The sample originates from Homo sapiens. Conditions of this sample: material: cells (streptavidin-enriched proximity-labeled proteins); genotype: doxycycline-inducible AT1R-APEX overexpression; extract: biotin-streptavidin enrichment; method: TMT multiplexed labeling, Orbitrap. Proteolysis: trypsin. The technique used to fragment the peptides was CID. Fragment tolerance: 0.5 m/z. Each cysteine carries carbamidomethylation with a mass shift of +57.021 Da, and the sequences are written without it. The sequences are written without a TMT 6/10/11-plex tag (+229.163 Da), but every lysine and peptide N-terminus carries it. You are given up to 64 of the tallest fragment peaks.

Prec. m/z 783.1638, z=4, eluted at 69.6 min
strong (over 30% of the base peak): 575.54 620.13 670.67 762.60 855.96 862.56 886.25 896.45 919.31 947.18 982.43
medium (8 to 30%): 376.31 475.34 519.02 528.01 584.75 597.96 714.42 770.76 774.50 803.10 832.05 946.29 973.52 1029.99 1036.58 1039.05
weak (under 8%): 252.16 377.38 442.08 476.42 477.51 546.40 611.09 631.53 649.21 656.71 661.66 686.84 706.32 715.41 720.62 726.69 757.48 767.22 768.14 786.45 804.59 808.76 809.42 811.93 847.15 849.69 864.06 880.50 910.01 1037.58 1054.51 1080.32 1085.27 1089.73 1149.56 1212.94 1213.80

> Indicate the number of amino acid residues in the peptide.
The peptide has 24 residues.

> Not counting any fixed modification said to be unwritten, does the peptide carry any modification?
Affirmative: oxidation on M18.

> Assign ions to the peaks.
376.31 y1 +K | 475.34 y2 +V | 546.40 y3 +A | 706.32 y4 +C | 762.60 y10++ | 811.93 y11++ +V | 597.96 y13+++ +PA | 982.43 y15++ +AT | 714.42 b4 | 1054.51 b8 | 528.01 b8++ | 620.13 b10++ +IA | 670.67 b11++ +T | 1036.58 b8-H2O | 946.29 y14++ or y6-NH3 | 1029.99 y16-NH3++ or y16-H2O++ | 377.38 y1 isotope | 476.42 y2 isotope | 715.41 b4 isotope | 1037.58 b8-H2O isotope

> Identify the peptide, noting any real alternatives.
IIEEAPATIATPAVFEHM[+15.9949]EQCAVK
ID confidence: confident

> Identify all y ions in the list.
y1, y2, y3, y4, y10, y11, y13 and y15.

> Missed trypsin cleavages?
No.

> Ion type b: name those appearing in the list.
b4, b8, b10 and b11.